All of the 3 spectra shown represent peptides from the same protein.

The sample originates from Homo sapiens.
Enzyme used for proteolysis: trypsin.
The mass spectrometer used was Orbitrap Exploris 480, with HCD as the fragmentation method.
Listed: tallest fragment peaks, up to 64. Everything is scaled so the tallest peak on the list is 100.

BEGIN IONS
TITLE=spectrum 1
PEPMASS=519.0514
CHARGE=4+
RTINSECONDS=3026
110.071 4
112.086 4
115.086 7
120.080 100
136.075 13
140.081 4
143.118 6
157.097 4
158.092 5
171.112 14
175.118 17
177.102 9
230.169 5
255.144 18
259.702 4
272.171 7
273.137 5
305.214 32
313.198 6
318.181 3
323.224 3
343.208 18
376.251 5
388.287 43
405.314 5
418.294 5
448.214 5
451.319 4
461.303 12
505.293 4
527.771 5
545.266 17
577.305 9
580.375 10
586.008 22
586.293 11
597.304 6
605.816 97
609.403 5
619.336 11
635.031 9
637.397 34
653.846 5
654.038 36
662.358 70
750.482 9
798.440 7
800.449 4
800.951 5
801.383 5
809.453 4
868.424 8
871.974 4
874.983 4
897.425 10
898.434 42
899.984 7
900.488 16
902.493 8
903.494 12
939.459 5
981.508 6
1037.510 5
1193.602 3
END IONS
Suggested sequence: IGFK[TMTpro]LGVRPSQGGEAPR
Match confidence: 0.99
Alternative assignments: n/a
Peak annotations:
120.080 → imm(F)
605.816 → y12++
662.358 → y13++
898.434 → y9
654.038 → y16+++
637.397 → GFK[TMTpro] internal
305.214 → tag ion
586.008 → y14+++
255.144 → y2-NH3
343.208 → y3
175.118 → y1
171.112 → b2
586.293 → y6
580.375 → FK[TMTpro] internal
577.305 → y11++
635.031 → y15+++
750.482 → b4
272.171 → y2
313.198 → GVR internal
597.304 → y12-NH3++
143.118 → a2
158.092 → y1-NH3
801.383 → y8
1037.510 → y10-NH3
527.771 → y10++
653.846 → y13-NH3++
112.086 → imm(R-NH3)
157.097 → GV internal
318.181 → b3
1193.602 → y12-NH3

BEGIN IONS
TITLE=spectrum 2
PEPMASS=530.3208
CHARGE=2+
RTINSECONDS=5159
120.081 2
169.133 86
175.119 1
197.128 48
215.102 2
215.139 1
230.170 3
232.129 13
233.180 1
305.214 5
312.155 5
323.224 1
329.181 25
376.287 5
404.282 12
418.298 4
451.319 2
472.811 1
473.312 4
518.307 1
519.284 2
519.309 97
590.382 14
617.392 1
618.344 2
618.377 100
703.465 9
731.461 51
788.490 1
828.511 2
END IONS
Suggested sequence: [TMTpro]-VDVIPVN
Match confidence: 0.95
Alternative assignments: n/a
Peak annotations:
618.377 → b3
519.309 → b2
169.133 → PV-CO internal
731.461 → b4
197.128 → PV internal
329.181 → y3
590.382 → a3
232.129 → y2
404.282 → b1
703.465 → a4
312.155 → y3-NH3
376.287 → a1
305.214 → tag ion
215.102 → y2-NH3
828.511 → b5

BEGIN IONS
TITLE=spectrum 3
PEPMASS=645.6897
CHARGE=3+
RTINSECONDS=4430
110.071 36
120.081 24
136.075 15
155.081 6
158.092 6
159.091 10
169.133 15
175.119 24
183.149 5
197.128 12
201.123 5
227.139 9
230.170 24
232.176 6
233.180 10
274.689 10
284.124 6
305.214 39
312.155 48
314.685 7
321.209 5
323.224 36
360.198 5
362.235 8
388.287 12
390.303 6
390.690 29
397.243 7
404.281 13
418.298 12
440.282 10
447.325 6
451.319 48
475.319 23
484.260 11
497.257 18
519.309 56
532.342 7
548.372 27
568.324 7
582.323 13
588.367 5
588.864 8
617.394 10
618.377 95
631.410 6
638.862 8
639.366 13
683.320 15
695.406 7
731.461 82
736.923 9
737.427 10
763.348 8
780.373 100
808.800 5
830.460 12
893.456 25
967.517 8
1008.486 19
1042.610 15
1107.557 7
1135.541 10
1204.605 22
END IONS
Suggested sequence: [TMTpro]-VDVIPVN[Deamidated]LPGEHGQR
Match confidence: 0.99
Alternative assignments: n/a
Peak annotations:
780.373 → y7
618.377 → b3
731.461 → b4
519.309 → b2
312.155 → PVN[Deamidated] internal
305.214 → tag ion
110.071 → imm(H)
390.690 → y7++
893.456 → y8
175.119 → y1
1204.605 → y11
1008.486 → y9
497.257 → y4
169.133 → PV-CO internal
1042.610 → b7
683.320 → y6
404.281 → b1
197.128 → PV internal
763.348 → y7-NH3
1107.557 → y10
284.124 → PGE internal
155.081 → PG internal
158.092 → y1-NH3
360.198 → y3

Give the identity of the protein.
Fibronectin (FN1, P02751).